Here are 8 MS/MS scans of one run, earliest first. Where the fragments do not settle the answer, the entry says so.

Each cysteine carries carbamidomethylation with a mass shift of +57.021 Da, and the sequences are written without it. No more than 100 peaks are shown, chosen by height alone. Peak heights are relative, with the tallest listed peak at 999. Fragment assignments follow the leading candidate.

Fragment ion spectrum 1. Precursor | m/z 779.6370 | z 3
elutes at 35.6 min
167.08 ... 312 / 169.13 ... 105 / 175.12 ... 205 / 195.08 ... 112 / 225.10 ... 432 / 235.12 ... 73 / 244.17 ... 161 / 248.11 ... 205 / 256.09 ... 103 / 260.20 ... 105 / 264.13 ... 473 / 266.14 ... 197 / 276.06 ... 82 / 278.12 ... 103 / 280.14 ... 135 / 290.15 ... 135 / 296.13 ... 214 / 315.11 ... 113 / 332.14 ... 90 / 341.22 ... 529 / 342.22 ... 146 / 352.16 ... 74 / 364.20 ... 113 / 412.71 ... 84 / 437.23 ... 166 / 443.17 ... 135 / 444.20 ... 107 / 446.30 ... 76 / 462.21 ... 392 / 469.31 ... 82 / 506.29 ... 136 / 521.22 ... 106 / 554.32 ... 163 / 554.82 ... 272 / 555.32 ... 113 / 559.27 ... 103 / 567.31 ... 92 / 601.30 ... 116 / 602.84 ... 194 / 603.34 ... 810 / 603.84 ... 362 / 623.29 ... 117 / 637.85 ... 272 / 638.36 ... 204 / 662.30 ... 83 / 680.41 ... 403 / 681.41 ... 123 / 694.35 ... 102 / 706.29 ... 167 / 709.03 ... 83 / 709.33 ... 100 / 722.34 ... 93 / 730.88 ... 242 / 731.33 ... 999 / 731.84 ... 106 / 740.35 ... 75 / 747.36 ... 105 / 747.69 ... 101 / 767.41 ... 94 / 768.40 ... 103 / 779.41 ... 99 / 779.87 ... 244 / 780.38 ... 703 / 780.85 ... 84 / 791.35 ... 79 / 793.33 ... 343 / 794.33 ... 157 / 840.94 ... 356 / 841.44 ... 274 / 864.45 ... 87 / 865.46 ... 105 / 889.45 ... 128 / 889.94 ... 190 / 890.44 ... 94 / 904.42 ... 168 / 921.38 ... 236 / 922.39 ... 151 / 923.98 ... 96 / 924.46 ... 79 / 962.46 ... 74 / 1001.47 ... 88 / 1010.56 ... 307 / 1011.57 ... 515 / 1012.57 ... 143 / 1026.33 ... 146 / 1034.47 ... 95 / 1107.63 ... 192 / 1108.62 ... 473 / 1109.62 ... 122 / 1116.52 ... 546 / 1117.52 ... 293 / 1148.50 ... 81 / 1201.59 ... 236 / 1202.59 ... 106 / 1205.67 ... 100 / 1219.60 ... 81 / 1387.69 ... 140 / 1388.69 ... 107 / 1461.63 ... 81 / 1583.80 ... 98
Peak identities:
- 793.33: y7
- 921.38: y8
- 175.12: y1
- 706.29: y6
- 794.33: y7 13C
- 922.39: y8 13C
- 1026.33: b9
- 521.22: y4
- 1034.47: y9
- 276.06: b2
- 1148.50: y10
Hits: {"DCGTCDPGYYNLQSGQGCER": "90%"}
Modifications: only the fixed ones; Calculated monoisotopic mass: 2335.8892 Da; Matched intensity: 9%; Cleavages seen: 9 of 19; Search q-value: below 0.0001; Species: Mus musculus

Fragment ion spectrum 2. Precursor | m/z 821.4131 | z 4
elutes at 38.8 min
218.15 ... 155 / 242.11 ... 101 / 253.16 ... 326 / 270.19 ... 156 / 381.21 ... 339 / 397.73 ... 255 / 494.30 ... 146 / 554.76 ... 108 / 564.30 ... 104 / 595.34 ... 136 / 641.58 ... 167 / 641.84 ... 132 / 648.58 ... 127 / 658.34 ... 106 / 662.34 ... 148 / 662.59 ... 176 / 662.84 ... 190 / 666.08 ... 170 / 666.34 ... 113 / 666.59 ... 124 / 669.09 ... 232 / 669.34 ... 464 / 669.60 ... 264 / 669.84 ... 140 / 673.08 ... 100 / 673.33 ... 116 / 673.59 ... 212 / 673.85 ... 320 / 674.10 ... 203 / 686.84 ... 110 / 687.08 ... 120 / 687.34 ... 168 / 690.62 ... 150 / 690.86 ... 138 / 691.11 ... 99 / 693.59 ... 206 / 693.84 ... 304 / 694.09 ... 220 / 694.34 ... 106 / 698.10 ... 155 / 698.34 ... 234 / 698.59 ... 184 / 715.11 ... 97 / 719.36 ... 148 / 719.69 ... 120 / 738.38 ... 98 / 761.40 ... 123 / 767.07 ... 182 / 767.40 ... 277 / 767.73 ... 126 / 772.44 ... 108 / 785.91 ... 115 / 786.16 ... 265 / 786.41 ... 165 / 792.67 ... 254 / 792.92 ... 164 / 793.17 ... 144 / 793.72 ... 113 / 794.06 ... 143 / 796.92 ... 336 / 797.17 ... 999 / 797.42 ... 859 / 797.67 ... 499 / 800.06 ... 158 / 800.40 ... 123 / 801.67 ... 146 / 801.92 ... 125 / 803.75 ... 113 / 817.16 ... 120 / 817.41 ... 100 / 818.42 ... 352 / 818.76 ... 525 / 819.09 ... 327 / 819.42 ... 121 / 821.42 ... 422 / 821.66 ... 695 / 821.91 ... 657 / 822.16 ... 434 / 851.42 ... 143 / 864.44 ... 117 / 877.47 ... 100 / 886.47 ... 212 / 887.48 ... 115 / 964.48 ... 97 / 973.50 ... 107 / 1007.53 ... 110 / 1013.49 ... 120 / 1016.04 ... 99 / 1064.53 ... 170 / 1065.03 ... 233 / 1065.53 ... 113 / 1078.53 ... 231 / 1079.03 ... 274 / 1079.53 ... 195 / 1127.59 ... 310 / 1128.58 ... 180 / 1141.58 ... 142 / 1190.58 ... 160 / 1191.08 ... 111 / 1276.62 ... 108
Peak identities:
- 797.17: parent-98^4 13C
- 797.42: parent-98^4 13C2
- 797.67: parent-98^4 13C3
- 381.21: y3
- 796.92: parent-98^4
- 253.16: b2-17
- 1127.59: y11
- 1079.03: b19^2 13C
- 397.73: b7-98^2
- 1078.53: b19^2
- 886.47: y8
- 1079.53: b19^2 13C2
- 1128.58: y11 13C
- 1190.58: b22-17^2
- 270.19: b2
- 218.15: y2
- 719.36: b19^3
- 494.30: y4
- 595.34: y5
- 719.69: b19^3 13C
- 817.16: parent-17^4
- 1013.49: y10-17
- 887.48: y8 13C
- 1191.08: b22-17^2 13C
- 554.76: b9^2
- 973.50: y9
- 564.30: y11^2
- 242.11: internal PGS
- 817.41: parent-17^4 13C
Hits: {"LRPTRTS(ph)SESIYSRPGSSIPGSPGHTIYAK": "45%", "LRPT(ph)RTSSESIYSRPGSSIPGSPGHTIYAK": "20%", "LRPTRT(ph)SSESIYSRPGSSIPGSPGHTIYAK": "20%", "LRPTRTSS(ph)ESIYSRPGSSIPGSPGHTIYAK": "5%"}
The site of the modification is ambiguous.

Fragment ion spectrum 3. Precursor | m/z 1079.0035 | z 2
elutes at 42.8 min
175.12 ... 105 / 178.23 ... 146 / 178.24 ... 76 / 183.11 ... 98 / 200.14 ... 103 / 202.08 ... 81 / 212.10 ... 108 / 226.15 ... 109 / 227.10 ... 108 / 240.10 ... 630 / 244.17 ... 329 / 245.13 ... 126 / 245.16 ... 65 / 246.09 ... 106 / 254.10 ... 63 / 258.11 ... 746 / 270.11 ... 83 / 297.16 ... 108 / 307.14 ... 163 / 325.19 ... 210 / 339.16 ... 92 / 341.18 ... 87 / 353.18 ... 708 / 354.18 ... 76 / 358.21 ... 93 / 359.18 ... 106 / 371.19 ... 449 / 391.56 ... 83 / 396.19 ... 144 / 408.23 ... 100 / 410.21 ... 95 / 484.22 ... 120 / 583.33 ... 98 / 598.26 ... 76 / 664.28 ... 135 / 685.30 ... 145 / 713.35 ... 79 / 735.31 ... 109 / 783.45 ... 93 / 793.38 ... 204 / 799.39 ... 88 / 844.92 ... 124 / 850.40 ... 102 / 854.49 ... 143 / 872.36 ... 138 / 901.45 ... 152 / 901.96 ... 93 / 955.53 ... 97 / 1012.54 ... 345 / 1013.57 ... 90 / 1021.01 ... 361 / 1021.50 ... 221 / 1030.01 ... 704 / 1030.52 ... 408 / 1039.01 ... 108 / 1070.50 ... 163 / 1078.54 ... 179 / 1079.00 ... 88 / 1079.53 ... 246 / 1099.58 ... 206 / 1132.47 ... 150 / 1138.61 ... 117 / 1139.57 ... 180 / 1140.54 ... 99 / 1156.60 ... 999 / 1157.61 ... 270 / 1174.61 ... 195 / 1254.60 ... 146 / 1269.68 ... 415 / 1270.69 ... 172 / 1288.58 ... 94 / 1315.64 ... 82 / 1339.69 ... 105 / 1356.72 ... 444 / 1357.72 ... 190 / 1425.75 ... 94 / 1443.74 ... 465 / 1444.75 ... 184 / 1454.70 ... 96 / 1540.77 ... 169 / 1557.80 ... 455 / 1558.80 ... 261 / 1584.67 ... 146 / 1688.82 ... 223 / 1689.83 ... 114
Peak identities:
- 1156.60: y12-98
- 258.11: b2
- 353.18: b3-18
- 1030.01: parent-98^2
- 240.10: b2-18
- 1443.74: y15-98
- 1557.80: y16-98
- 371.19: b3
- 1356.72: y14-98
- 1269.68: y13-98
- 1030.52: parent-98^2 13C
- 244.17: y2
- 1157.61: y12-98 13C
- 1558.80: y16-98 13C
- 1099.58: y11-98
- 1357.72: y14-98 13C
- 1444.75: y15-98 13C
- 1270.69: y13-98 13C
- 1070.50: parent-17^2
- 685.30: b6-18
- 854.49: y8-98
- 664.28: y5-17
- 245.13: internal LM
- 844.92: y17-98^2
- 484.22: b4-18
- 226.15: y2-18
- 212.10: internal NP
- 359.18: internal LMN
- 246.09: internal MN
- 583.33: y5-98
- 955.53: y9-98
- 1454.70: y14
- 783.45: y7-98
- 358.21: y3
- 1079.00: parent^2
- 341.18: y3-17
- 202.08: internal NS
- 598.26: b5-18
Hits: {"EQLMNSSLGSGTASLRS(ph)NPK": "85%", "EQLMNSSLGSGTAS(ph)LRSNPK": "15%"}
The site of the modification is ambiguous.
Modifications: phosphorylation on S17; Calculated monoisotopic mass: 2155.9933 Da; Matched intensity: 62%; Cleavages seen: 5 of 19; Species: Mus musculus

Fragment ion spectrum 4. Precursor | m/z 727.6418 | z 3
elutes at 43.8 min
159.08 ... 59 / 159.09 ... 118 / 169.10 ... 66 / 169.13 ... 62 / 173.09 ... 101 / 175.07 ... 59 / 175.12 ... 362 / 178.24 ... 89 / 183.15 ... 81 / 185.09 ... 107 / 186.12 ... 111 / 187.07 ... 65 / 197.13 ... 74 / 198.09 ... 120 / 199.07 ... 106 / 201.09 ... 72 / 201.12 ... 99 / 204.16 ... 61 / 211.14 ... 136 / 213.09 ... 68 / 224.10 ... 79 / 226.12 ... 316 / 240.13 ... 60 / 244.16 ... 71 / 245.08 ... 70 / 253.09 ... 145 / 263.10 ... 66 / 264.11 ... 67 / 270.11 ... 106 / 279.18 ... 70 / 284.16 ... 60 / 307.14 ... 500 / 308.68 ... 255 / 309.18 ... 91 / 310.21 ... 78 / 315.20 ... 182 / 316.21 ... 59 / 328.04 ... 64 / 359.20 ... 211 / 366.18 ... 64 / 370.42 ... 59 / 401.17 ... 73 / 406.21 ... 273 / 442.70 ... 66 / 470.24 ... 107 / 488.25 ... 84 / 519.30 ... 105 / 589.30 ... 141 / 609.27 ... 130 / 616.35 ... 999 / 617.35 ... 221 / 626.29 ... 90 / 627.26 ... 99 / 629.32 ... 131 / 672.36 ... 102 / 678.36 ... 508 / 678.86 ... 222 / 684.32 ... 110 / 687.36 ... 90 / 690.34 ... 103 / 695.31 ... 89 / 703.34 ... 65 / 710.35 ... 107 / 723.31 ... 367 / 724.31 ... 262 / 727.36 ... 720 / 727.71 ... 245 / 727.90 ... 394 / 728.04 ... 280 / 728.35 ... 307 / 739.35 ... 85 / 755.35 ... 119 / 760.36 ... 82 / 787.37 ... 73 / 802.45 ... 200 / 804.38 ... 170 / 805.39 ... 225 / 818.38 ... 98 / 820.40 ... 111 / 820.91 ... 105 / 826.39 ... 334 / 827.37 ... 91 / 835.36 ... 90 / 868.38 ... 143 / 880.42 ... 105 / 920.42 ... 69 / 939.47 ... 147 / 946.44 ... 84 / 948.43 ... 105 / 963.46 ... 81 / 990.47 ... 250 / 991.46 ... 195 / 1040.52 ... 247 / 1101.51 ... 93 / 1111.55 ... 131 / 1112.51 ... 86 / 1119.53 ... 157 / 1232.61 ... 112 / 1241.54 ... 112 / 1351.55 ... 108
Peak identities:
- 616.35: y5
- 307.14: y2
- 406.21: y3
- 308.68: y5^2
- 617.35: y5 13C
- 802.45: y7
- 755.35: b7-98
- 684.32: b6-98
- 470.24: internal PLVC
- 519.30: y4
- 309.18: y5^2 13C
- 310.21: internal VPL
- 442.70: b8-98^2
- 284.16: internal SVP
Hits: {"LKEDS(ph)EAES(ph)TESVPLVCK": "40%", "LKEDS(ph)EAEST(ph)ESVPLVCK": "40%"}
The site of the modification is ambiguous.
Species: Mus musculus

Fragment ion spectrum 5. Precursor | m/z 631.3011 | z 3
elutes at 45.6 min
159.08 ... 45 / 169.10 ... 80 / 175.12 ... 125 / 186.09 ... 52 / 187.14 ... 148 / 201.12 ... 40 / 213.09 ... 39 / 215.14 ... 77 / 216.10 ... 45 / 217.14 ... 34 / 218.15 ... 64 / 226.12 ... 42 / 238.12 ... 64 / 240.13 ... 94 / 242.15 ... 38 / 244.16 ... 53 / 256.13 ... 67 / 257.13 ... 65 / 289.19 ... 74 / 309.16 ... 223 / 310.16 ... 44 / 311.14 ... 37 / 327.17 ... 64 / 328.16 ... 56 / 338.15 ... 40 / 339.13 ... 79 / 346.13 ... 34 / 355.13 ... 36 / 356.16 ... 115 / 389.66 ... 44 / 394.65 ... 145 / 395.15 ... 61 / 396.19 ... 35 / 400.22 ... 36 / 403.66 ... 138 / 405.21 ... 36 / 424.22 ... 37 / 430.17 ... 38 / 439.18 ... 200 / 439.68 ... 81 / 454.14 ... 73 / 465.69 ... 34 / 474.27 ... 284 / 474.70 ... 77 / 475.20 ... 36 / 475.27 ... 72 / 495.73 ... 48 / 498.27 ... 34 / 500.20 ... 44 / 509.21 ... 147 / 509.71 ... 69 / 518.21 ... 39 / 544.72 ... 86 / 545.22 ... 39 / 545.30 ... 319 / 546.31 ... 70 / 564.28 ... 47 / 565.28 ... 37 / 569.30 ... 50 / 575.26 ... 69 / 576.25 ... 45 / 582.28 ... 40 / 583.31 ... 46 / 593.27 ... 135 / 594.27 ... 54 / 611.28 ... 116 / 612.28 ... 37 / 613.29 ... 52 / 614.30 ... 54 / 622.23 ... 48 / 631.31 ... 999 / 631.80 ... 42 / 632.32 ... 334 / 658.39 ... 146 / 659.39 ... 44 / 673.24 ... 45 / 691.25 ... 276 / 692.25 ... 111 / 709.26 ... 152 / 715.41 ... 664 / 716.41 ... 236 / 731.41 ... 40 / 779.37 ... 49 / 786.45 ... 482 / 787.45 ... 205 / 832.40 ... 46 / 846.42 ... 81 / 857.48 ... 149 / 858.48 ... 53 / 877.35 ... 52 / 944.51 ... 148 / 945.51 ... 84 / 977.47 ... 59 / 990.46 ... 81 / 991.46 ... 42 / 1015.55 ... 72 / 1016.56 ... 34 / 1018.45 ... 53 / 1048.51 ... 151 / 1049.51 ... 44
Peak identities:
- 715.41: y8
- 786.45: y9
- 545.30: y6
- 474.27: y5
- 691.25: b7-18
- 716.41: y8 13C
- 787.45: y9 13C
- 709.26: b7
- 857.48: y10
- 944.51: y11
- 658.39: y7
- 611.28: b7-98
- 356.16: b4-98
- 692.25: b7-18 13C
- 240.13: internal APA
- 945.51: y11 13C
- 169.10: internal AP
- 289.19: y3
- 454.14: b4
- 1015.55: y12
- 475.27: y5 13C
- 546.31: y6 13C
- 256.13: internal PAS
- 257.13: internal AGQ
- 327.17: internal APAS
- 238.12: internal PAS-18
- 218.15: y2
- 328.16: internal AGQA
- 858.48: y10 13C
- 877.35: b9
- 186.09: internal GQ
- 779.37: b9-98
- 622.23: b6
- 159.08: internal AS
- 216.10: b2
- 659.39: y7 13C
- 201.12: y2-17
- 242.15: internal AGL
- 424.22: internal PASPA
- 612.28: b7-98 13C
- 400.22: y4-17
- 1016.56: y12 13C
Hits: {"QSS(ph)APASPAASAAGLAGQAAK": "75%", "QS(ph)SAPASPAASAAGLAGQAAK": "20%"}
The site of the modification is ambiguous.
Species: Mus musculus

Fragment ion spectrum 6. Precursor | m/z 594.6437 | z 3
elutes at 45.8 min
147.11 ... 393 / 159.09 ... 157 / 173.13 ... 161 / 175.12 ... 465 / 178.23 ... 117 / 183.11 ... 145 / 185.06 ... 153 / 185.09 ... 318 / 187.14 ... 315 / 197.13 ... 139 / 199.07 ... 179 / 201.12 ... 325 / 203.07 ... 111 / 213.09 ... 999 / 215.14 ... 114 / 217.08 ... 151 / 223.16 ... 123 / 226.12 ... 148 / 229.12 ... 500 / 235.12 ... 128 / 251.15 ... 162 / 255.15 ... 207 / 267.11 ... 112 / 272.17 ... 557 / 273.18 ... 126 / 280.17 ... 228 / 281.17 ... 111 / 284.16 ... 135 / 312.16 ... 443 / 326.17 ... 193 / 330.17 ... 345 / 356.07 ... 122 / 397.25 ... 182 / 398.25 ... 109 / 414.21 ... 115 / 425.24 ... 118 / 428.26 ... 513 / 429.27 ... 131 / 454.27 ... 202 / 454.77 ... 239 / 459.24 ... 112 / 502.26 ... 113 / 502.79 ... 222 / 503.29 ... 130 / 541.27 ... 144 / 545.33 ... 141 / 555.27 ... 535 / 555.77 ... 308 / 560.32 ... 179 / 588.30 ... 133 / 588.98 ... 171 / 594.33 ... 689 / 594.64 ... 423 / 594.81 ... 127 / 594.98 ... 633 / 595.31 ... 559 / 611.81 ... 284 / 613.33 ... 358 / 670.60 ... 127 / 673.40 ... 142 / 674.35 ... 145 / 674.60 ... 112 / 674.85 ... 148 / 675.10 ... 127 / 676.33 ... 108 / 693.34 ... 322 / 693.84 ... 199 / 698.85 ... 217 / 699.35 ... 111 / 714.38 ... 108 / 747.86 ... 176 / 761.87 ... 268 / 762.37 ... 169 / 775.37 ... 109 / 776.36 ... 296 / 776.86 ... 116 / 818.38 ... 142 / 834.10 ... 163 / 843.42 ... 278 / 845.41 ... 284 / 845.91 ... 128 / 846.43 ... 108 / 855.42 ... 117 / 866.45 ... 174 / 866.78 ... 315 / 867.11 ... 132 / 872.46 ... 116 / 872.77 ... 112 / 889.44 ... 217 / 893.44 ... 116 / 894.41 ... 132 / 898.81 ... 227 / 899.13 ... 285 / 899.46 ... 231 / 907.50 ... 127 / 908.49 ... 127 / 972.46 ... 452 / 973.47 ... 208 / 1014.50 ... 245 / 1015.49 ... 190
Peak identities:
- 594.98: parent^3 13C
- 595.31: parent^3 13C2
- 555.27: b9^2
- 972.46: b8
- 312.16: internal LDT-18
- 594.64: parent^3
- 147.11: y1
- 613.33: b5
- 330.17: internal LDT
- 693.34: b11^2
- 555.77: b9^2 13C
- 611.81: b10^2
- 843.42: b7
- 761.87: b12^2
- 973.47: b8 13C
- 693.84: b11^2 13C
- 397.25: y3
- 560.32: y4
- 747.86: y12-18^2
- 588.98: parent-17^3
- 762.37: b12^2 13C
- 673.40: y5
- 414.21: internal HIY
- 714.38: b6
Hits: {"RIDLDTEEHIYHLK": "99%"}
Modifications: none; Calculated monoisotopic mass: 1780.9108 Da; Matched intensity: 32%; Cleavages seen: 9 of 13; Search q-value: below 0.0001; Species: Mus musculus

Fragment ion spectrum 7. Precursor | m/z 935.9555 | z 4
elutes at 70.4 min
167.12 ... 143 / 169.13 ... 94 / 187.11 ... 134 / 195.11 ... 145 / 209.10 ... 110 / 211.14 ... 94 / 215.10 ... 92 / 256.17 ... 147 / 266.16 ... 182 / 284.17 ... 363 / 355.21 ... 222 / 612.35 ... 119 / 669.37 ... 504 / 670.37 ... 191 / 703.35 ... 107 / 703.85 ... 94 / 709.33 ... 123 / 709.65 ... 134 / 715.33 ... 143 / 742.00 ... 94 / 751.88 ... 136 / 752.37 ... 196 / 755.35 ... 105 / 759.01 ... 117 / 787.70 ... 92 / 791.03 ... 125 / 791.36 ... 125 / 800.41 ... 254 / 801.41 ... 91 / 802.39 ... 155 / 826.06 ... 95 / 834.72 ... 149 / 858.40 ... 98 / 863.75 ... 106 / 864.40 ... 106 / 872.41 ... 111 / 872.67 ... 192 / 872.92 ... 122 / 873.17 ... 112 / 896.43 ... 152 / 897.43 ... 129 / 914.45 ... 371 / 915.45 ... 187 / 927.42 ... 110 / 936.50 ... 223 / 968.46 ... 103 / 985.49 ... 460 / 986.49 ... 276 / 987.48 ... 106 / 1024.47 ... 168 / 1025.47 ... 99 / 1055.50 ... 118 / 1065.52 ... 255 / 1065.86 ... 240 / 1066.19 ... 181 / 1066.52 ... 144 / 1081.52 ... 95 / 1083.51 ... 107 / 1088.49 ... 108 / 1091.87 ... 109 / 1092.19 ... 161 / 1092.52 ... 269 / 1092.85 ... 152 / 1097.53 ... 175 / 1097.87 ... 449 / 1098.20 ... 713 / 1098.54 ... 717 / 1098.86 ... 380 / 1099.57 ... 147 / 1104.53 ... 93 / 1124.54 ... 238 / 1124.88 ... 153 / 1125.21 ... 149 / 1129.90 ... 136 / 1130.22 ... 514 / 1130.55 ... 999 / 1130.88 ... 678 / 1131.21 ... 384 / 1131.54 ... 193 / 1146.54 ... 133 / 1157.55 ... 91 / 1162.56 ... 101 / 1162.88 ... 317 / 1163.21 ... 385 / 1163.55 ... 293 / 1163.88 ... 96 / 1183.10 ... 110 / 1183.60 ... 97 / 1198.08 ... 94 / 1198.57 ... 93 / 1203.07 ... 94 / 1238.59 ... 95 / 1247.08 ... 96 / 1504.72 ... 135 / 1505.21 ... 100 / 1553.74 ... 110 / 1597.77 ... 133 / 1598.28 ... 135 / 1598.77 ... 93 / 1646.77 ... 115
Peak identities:
- 669.37: y7
- 985.49: y10
- 1163.21: y32^3 13C2
- 914.45: y9
- 284.17: y2
- 1162.88: y32^3 13C
- 1163.55: y32^3 13C3
- 986.49: y10 13C
- 800.41: y8
- 355.21: y3
- 670.37: y7 13C
- 915.45: y9 13C
- 266.16: y2-18
- 256.17: b3
- 715.33: internal PPVYEE
- 612.35: y6
- 968.46: y10-17
- 1162.56: y32^3
- 801.41: y8 13C
Hits: {"AAIPPPVYEEPDRPRS(ph)PTGPSNSFLANMGGTVAHK": "65%", "AAIPPPVY(ph)EEPDRPRSPTGPSNSFLANMGGTVAHK": "15%"}
The site of the modification is ambiguous.

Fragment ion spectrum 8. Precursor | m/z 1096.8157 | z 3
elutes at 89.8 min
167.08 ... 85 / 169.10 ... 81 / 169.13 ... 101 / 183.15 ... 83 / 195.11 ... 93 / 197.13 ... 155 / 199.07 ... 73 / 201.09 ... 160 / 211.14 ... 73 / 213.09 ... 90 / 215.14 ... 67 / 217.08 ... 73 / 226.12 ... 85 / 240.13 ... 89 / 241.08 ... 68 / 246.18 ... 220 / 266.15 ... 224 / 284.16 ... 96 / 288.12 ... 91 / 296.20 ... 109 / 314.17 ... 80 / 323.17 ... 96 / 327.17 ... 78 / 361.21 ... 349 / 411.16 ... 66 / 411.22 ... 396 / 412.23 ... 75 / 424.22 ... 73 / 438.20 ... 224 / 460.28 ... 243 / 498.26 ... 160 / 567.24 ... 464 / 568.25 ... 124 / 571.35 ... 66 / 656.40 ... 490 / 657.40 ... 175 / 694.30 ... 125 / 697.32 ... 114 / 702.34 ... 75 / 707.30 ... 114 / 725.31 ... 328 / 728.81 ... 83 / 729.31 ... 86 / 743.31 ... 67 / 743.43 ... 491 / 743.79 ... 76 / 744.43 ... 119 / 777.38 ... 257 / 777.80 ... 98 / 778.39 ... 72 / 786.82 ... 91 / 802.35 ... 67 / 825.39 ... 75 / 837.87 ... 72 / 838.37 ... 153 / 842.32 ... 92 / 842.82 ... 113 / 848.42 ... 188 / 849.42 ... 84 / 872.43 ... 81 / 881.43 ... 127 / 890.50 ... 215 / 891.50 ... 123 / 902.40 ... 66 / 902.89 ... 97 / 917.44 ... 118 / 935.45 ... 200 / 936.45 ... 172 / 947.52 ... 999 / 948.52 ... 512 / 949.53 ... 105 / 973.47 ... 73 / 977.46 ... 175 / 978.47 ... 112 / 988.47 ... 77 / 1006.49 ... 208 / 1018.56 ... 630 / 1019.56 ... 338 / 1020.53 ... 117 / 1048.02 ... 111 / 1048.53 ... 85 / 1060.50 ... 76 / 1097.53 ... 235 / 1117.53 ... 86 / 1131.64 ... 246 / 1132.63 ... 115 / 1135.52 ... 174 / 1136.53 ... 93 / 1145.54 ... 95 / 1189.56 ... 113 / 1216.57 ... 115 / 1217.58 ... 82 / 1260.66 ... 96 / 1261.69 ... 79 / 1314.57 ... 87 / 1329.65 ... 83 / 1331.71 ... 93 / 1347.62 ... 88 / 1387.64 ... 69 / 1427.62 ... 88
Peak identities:
- 947.52: y9
- 1018.56: y10
- 948.52: y9 13C
- 743.43: y7
- 656.40: y6
- 567.24: internal PPAGDE
- 411.22: internal EPLA
- 361.21: y3
- 1019.56: y10 13C
- 725.31: b8
- 1131.64: y11
- 460.28: y4
- 438.20: internal PPAGD
- 266.15: internal APP
- 246.18: y2
- 890.50: y8
- 1006.49: b11
- 935.45: b10
- 657.40: y6 13C
- 1135.52: b12
- 936.45: b10 13C
- 201.09: internal AE
- 197.13: internal PV
- 568.25: internal PPAGDE 13C
- 891.50: y8 13C
- 744.43: y7 13C
- 917.44: b10-18
- 707.30: b8-18
- 697.32: a8
- 296.20: internal PVV
- 949.53: y9 13C2
- 169.13: internal PV-28
- 284.16: internal SPV
- 323.17: internal PPAG
- 195.11: internal PP
- 1136.53: b12 13C
- 226.12: internal PAG
- 183.15: internal PL-28
- 169.10: internal AP
- 314.17: internal LAE
- 988.47: b11-18
- 412.23: internal EPLA 13C
- 211.14: internal PL
- 424.22: b5
Hits: {"SAPPAGDEPLAETES(ph)ES(ph)EAELAGFSPVVDVK": "70%", "SAPPAGDEPLAET(ph)ESES(ph)EAELAGFSPVVDVK": "15%", "SAPPAGDEPLAET(ph)ES(ph)ESEAELAGFSPVVDVK": "15%"}
The site of the modification is ambiguous.
Species: Mus musculus

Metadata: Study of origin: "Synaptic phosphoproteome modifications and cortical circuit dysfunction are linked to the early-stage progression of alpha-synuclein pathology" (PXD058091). The specimen is from Mus musculus. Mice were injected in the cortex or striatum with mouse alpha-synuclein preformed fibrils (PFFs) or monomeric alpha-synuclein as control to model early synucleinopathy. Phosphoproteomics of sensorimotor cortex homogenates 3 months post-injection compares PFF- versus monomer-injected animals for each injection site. Cortex homogenized in ammonium bicarbonate with inhibitors, acetone precipitated, reduced/alkylated (iodoethanol), barocycler trypsin digestion, C18 desalting, PolyMAC phosphopeptide enrichment; nanoLC C18 160-min gradient, Orbitrap Fusion Lumos DDA HCD. The sample: strain: C57; material: sensorimotor cortex homogenate; treatment: alpha-synuclein preformed fibrils; time: 3 months post-injection; extract: phosphopeptide enrichment (PolyMAC). For digestion, trypsin was used. Fragmentation was carried out by HCD, with Orbitrap Fusion Lumos as the instrument.